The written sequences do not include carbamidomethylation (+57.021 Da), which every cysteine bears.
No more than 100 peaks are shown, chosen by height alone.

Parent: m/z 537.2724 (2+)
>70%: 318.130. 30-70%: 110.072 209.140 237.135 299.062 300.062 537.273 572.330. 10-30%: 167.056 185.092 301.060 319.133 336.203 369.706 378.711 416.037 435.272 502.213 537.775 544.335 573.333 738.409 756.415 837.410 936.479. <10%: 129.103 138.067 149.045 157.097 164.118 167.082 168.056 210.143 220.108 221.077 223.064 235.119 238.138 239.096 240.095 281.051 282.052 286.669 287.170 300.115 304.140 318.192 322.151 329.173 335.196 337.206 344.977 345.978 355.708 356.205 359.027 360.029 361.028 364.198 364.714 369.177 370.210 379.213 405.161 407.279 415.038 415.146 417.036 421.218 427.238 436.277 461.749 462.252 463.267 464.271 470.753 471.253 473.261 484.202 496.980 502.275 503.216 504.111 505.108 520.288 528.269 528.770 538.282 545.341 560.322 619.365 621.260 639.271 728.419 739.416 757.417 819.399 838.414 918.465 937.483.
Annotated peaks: 221.077 (y2), 318.130 (y3), 405.161 (y4), 502.213 (y5), 639.271 (y6), 837.410 (y8), 936.479 (y9), 237.135 (b2), 336.203 (b3), 435.272 (b4), 572.330 (b5), 286.669 (b5^2), 335.196 (b6^2), 756.415 (b7), 378.711 (b7^2), 427.238 (b8^2), 470.753 (b9^2), 484.202 (y5-H2O), 621.260 (y6-H2O), 819.399 (y8-H2O), 918.465 (y9-H2O), 318.192 (b3-H2O), 738.409 (b7-H2O), 369.706 (b7-H2O^2), 461.749 (b9-H2O^2), 209.140 (a2), 407.279 (a4), 544.335 (a5), 728.419 (a7), 528.269 (prec-H2O^2), 537.273 (prec^2), 157.097 (int. PS-CO), 167.082 (int. PS-H2O), 185.092 (int. PS), 235.119 (int. HP), 304.140 (int. HPS-H2O), 322.151 (int. HPS), 369.177 (int. PSPS), 421.218 (int. VHPS), 110.072 (immonium H), 210.143 (a2+i), 238.138 (b2+i), 287.170 (b5^2+i), 319.133 (y3+i), 337.206 (b3+i), 370.210 (b7-H2O^2+i), 379.213 (b7^2+i), 436.277 (b4+i), 462.252 (b9-H2O^2+i), 471.253 (b9^2+i), 503.216 (y5+i), 528.770 (prec-H2O^2+i), 537.775 (prec^2+i), 545.341 (a5+i), 573.333 (b5+i), 739.416 (b7-H2O+i), 757.417 (b7+i), 838.414 (y8+i), 937.483 (y9+i)
Matches:
1. HVVVHPSPSD [very high]
Calculated mass: 1072.5302 Da | Precursor error: +0.1 ppm | Residues the ladder does not order: none

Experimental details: Derived from Homo sapiens. Which fragmentation method? HCD.